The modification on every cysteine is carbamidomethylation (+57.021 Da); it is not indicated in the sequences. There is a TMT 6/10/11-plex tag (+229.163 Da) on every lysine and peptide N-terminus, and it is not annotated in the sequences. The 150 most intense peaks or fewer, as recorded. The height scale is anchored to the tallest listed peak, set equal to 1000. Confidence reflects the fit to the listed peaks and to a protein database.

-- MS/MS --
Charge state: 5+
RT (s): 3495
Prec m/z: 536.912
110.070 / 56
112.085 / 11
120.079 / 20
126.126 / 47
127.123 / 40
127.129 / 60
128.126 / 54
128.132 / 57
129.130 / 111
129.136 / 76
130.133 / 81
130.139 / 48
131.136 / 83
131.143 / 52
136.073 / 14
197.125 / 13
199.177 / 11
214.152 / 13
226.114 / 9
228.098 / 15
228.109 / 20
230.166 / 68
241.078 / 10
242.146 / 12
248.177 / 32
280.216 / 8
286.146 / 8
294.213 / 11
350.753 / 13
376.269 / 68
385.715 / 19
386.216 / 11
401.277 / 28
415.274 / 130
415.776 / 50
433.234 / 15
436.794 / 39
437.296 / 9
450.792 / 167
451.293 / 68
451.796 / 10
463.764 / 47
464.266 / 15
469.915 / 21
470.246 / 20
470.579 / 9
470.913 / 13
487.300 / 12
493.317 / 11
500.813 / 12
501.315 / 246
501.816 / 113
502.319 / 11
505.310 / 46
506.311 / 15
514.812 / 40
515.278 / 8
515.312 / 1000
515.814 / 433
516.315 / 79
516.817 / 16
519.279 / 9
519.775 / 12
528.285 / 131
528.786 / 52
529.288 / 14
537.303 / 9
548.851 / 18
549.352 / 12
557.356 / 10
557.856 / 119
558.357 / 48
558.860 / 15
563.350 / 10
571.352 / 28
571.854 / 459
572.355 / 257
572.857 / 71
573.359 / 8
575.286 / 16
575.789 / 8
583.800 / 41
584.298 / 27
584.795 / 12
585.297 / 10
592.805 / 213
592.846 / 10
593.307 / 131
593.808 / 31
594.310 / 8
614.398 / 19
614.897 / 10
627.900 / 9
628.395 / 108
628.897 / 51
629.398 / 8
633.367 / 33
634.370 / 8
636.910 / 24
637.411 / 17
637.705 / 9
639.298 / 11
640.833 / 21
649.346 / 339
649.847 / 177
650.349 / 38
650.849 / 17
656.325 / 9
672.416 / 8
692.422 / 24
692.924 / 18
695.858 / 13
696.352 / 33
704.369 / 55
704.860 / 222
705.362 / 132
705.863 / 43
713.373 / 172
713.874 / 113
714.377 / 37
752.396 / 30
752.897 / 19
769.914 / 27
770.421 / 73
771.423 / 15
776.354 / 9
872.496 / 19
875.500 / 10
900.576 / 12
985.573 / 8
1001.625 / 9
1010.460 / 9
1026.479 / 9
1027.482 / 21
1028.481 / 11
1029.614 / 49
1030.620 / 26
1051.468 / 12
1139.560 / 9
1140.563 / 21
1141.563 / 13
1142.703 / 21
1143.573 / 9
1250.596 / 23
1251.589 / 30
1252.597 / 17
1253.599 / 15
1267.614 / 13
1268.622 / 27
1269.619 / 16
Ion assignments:
- imm H, 110.070
- imm R-NH3, 112.085
- reporter, 126.126
- reporter, 127.123
- reporter, 127.129
- reporter, 128.126
- reporter, 128.132
- reporter, 129.130
- reporter, 129.136
- reporter, 130.133
- reporter, 130.139
- reporter, 131.136
- reporter, 131.143
- int LQ-CO, 214.152
- cleaved tag, 230.166
- int LQ, 242.146
- int ER, 286.146
- b1++, 294.213
- b2++, 350.753
- y1, 376.269
- y4++, 385.715
- y4++ M+1, 386.216
- b3++, 415.274
- b3++ M+1, 415.776
- y8+++, 433.234
- b4++, 450.792
- b4++ M+1, 451.293
- b4++ M+2, 451.796
- y5++, 463.764
- y5++ M+1, 464.266
- y2-H2O, 487.300
- y2, 505.310
- y2 M+1, 506.311
- b5++, 515.312
- b5++ M+1, 515.814
- b5++ M+2, 516.315
- b5++ M+3, 516.817
- y6-H2O++, 519.279
- y6-NH3++, 519.775
- y6++, 528.285
- y6++ M+1, 528.786
- y6++ M+2, 529.288
- b6++, 571.854
- b6++ M+1, 572.355
- b6++ M+2, 572.857
- b6++ M+3, 573.359
- y7-H2O++, 583.800
- y7-H2O++ M+1, 584.298
- y7-H2O++ M+2, 584.795
- y7-H2O++ M+3, 585.297
- y7++, 592.805
- y7++ M+1, 593.307
- y7++ M+2, 593.808
- y7++ M+3, 594.310
- b7++, 628.395
- b7++ M+1, 628.897
- b7++ M+2, 629.398
- y3, 633.367
- y3 M+1, 634.370
- b12+++, 637.705
- y8-NH3++, 640.833
- y8++, 649.346
- y8++ M+1, 649.847
- y8++ M+2, 650.349
- y8++ M+3, 650.849
- b8++, 692.422
- b8++ M+1, 692.924
- y9-H2O++, 704.369
- y9-NH3++, 704.860
- y9-NH3++ M+1, 705.362
- y9-NH3++ M+2, 705.863
- y9++, 713.373
- y9++ M+1, 713.874
- y9++ M+2, 714.377
- y10++, 769.914
- y4, 770.421
- y4 M+1, 771.423
- b4, 900.576
- a5, 1001.625
- b5, 1029.614
- b5 M+1, 1030.620
- b6, 1142.703
Peptide call: KLEAELLQIEERHQEK 99%
PTMs: only the fixed ones
Elemental formula: C110[13C]12H205N28[15N]3O35
Calculated monoisotopic mass: 2679.5528 Da
Bond coverage: 15 of 15
Species: Mus musculus
Residues whose order the peaks leave open: none

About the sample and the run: Sample source (organism): Mus musculus. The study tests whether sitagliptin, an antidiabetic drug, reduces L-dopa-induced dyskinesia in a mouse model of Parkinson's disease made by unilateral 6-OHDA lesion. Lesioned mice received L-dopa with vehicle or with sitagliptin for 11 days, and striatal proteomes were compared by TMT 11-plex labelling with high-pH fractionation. The digest was prepared with trypsin. For these measurements the instrument was Orbitrap Exploris 240 and fragmentation was done by HCD.